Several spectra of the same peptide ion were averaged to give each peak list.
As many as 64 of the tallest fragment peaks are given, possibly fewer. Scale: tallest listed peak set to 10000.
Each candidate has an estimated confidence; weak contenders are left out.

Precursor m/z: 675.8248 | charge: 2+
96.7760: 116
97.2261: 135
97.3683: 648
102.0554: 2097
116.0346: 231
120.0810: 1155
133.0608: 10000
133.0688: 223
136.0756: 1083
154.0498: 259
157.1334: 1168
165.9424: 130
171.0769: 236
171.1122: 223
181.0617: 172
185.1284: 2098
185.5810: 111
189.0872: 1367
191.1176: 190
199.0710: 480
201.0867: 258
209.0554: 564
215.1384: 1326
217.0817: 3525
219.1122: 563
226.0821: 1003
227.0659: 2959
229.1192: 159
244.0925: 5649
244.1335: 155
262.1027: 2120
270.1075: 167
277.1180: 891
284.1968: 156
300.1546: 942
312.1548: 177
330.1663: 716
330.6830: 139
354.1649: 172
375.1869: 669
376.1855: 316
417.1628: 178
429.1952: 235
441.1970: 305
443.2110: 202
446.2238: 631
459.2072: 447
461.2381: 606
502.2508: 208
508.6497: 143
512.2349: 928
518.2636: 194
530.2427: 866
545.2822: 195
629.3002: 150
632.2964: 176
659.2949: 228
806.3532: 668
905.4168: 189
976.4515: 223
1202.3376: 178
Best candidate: SELEAFEVALEN
Certainty: firm
Other candidates: none
Calculated monoisotopic mass: 1349.6351 Da
Share of listed intensity explained: 79%
Protein: Small ribosomal subunit protein uS7 (rpsG, P02359)
Residues: 57-68
Protein's organism: Escherichia coli
Stretches of unproven order: S1-E2, F6-E7
Peak annotations: 102.06: immonium E | 116.03: y1-NH3 | 120.08: immonium F | 133.06: y1 | 157.13: internal AL-CO | 171.11: internal VA | 185.13: internal AL | 189.09: a2 | 191.12: internal AF-CO | 199.07: b2-H2O | 201.09: internal EA | 217.08: b2 | 219.11: internal AF | 229.12: internal EV | 244.09: y2-H2O | 262.10: y2 | 277.12: internal FE | 284.20: internal VAL | 300.15: internal EVA | 312.15: b3-H2O | 330.17: b3 | 375.19: y3 | 376.19: internal FEV | 429.20: y4-NH3 | 441.20: b4-H2O | 443.21: internal ELEA | 446.22: y4 | 459.21: b4 | 461.24: internal LEAF | 502.25: a5 | 512.23: b5-H2O | 530.24: b5 | 659.29: b6-H2O | 806.35: b7 | 905.42: b8 | 976.45: b9

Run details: Organism: Escherichia coli. Fragmentation technique: HCD.